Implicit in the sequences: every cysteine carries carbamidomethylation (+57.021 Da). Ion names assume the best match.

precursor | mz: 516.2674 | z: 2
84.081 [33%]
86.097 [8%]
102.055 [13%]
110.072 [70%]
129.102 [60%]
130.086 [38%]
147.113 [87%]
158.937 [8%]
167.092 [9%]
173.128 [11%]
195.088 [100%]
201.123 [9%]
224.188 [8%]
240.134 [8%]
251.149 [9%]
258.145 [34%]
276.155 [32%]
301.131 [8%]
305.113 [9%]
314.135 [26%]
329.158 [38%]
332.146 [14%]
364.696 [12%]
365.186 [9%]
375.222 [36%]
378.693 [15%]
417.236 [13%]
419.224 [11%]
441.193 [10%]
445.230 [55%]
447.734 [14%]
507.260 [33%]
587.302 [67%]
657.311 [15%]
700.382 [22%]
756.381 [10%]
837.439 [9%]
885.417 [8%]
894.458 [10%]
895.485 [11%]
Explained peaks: y1 +K at 147.113, y2 +E at 276.155, y3 +V at 375.222, y5 +PD at 587.302, y6 +I at 700.382, y7 +H at 837.439, y7++ at 419.224, y8 +G at 894.458, y8++ at 447.734, b2 +HG at 195.088, b3 +H at 332.146, b4 +I at 445.230, b6 +PD at 657.311, b6++ at 329.158, b7 +V at 756.381, b7++ at 378.693, b8 +E at 885.417, y1-H2O at 129.102, y1-NH3 at 130.086, y2-H2O at 258.145, b3-H2O at 314.135, a2 at 167.092, a4 at 417.236, p-H2O++ at 507.260, int HI at 251.149, int PDVE at 441.193, immonium K-NH3 at 84.081, immonium L/I at 86.097, immonium E at 102.055, immonium H at 110.072
Interpretation: HGHIPDVEK
Estimated confidence: almost certain, 99%
Chemical formula: C45H70N14O14
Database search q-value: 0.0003
Protein's organism: Psylliodes chrysocephalus
Measured neutral mass: 1030.520 Da

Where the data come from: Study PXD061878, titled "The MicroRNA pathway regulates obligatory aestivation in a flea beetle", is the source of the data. The origin of the sample is Psylliodes chrysocephalus. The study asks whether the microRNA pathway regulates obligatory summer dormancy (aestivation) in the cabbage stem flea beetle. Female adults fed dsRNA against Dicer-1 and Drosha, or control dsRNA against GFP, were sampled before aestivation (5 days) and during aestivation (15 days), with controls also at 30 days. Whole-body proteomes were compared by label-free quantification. The sample: material: whole body, adult females (pool of 4). The proteins underwent trypsin digestion. Tandem mass spectra were obtained on Q Exactive by means of HCD fragmentation.